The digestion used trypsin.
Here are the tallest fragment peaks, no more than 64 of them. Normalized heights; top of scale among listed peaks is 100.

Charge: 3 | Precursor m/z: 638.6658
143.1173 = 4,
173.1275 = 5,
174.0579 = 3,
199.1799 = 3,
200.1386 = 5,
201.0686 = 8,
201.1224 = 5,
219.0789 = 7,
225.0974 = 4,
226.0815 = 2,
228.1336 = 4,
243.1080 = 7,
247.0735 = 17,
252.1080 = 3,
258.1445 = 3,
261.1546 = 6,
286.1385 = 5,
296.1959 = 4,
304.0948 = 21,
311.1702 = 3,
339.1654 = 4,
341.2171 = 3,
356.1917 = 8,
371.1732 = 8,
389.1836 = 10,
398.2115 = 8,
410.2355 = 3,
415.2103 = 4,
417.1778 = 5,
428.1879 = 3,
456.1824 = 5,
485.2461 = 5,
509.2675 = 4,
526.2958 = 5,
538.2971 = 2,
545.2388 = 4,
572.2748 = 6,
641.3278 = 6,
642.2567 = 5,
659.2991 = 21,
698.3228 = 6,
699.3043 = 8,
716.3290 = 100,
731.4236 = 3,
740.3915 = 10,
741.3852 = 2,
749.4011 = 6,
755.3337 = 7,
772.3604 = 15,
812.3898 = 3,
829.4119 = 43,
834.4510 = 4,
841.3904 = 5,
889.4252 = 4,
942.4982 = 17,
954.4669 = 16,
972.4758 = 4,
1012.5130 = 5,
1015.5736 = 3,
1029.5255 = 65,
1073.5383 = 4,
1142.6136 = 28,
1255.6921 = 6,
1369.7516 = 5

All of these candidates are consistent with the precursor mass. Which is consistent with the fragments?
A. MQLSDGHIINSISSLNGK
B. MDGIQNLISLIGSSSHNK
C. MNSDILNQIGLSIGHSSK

B, that is, MDGIQNLISLIGSSSHNK. Count the b and y ions that match: 0 for A, 20 for B and 0 for C.

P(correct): 99%
Peak assignments: 173.13 [internal-IS-CO] | 200.14 [internal-NL-CO] | 201.12 [internal-IS] | 219.08 [a2] | 225.10 [internal-SH] | 228.13 [internal-NL] | 243.11 [internal-QN] | 247.07 [b2] | 252.11 [internal-HN] | 258.14 [internal-IGS] | 261.15 [y2] | 286.14 [internal-DGI] | 304.09 [b3] | 341.22 [internal-NLI] | 356.19 [internal-IQN] | 389.18 [a4] | 398.21 [y3] | 415.21 [y8²⁺] | 417.18 [b4] | 485.25 [y4] | 545.24 [b5] | 572.27 [y5] | 642.26 [b6-NH3] | 659.30 [y6] | 698.32 [y7-H2O] | 699.30 [y7-NH3] | 716.33 [y7] | 740.39 [y14-H2O²⁺] | 749.40 [y14²⁺] | 755.33 [b7-NH3] | 772.36 [b7] | 812.39 [y8-NH3] | 829.41 [y8] | 834.45 [y16²⁺] | 942.50 [y9] | 954.47 [b9-H2O] | 972.48 [b9] | 1012.51 [y10-NH3] | 1029.53 [y10] | 1142.61 [y11] | 1369.75 [y13]